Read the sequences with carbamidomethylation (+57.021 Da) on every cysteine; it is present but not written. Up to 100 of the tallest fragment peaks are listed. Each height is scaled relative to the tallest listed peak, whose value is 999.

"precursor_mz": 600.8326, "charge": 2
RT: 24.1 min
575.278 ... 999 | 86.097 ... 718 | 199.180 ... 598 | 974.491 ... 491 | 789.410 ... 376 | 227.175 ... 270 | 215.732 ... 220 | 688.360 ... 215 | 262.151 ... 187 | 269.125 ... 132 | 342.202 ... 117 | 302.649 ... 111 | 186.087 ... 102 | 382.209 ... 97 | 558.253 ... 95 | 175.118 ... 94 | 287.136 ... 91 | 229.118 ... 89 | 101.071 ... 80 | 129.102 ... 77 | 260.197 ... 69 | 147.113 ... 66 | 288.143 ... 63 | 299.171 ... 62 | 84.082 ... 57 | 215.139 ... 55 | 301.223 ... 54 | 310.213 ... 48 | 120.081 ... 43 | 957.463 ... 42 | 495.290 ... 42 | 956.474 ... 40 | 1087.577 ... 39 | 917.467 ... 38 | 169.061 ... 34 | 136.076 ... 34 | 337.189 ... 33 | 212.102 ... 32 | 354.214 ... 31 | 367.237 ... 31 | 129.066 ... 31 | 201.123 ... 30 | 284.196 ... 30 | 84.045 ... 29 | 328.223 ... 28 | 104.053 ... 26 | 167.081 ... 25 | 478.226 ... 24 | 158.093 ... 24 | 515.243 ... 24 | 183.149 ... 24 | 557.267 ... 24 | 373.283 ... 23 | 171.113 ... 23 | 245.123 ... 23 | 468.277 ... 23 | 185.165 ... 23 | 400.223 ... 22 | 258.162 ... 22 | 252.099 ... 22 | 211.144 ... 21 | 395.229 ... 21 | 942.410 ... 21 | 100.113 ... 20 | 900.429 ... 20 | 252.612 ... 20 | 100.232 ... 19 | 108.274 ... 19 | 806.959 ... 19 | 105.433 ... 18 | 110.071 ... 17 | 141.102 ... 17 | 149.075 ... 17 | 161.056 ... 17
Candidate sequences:
1. LLGQTIPSESR | firm, 99%
Modifications: none
Molecular formula: C51H89N15O18
Intensity explained: 74%
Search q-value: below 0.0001
Assigned peaks: {"84.045": "imm(E-18)", "86.097": "imm(L/I)", "101.071": "imm(Q)", "158.093": "y1-17", "171.113": "internal LG", "175.118": "y1", "183.149": "internal IP-28", "186.087": "internal GQ", "199.180": "a2", "211.144": "internal IP", "215.139": "internal TI", "227.175": "b2", "245.123": "y2-17", "262.151": "y2", "269.125": "internal GQT-18", "284.196": "b3", "287.136": "internal GQT", "288.143": "y5^2", "299.171": "internal LGQ", "395.229": "b4-17", "478.226": "y4", "495.290": "b5-18", "557.267": "y5-18", "558.253": "y5-17", "575.278": "y5", "688.360": "y6", "789.410": "y7", "917.467": "y8", "956.474": "y9-18", "957.463": "y9-17", "974.491": "y9", "1087.577": "y10"}

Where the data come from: Species: Echinococcus multilocularis. Recorded for this sample: material: metacestode vesicle tissue; method: nanoLC C18, Q Exactive, data-dependent label-free. Protease for the digest: trypsin. Ions fragmented via HCD.